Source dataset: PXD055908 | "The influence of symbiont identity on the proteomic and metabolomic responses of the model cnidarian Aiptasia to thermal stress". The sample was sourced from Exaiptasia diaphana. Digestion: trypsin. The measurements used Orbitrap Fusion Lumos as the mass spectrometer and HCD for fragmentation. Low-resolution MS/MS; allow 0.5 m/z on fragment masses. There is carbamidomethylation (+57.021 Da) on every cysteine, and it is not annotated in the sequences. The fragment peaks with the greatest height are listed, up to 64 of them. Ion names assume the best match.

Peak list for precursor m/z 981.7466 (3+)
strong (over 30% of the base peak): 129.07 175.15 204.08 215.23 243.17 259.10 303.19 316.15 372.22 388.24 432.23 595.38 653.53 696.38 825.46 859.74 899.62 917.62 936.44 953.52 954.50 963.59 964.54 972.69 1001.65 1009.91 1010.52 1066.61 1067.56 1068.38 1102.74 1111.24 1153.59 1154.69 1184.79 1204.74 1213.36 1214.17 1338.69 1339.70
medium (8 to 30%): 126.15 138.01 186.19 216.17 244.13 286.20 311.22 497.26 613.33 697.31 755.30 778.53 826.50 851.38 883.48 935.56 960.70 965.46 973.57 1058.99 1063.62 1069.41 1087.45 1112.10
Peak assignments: y1 (175.15) | a2 (215.23) | b2 (243.17) | y2-NH3 (286.20) | y2 (303.19) | b3 (372.22) | y3 (432.23) | y4 (595.38) | y5 (696.38) | y5 isotope (697.31) | y6 (825.46) | y6 isotope (826.50) | y14²⁺ (859.74) | y7-H2O (935.56) | y7 (953.52) | y7 isotope (954.50) | y17²⁺ (1009.91) | y8 (1066.61) | y19²⁺ (1111.24) | y9 (1153.59) | y9 isotope (1154.69) | y20²⁺ (1184.79) | y21²⁺ (1213.36) | y11 (1338.69) | y11 isotope (1339.70)
ID: LEEM[+15.9949]GFSDGDEHNQGQSLQETYEQR (0.99)
Error: -2.8 ppm; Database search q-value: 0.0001; Stretches of unproven order: L1-E2, S7-D8, G9-E11, H12-Q14, G15-Q16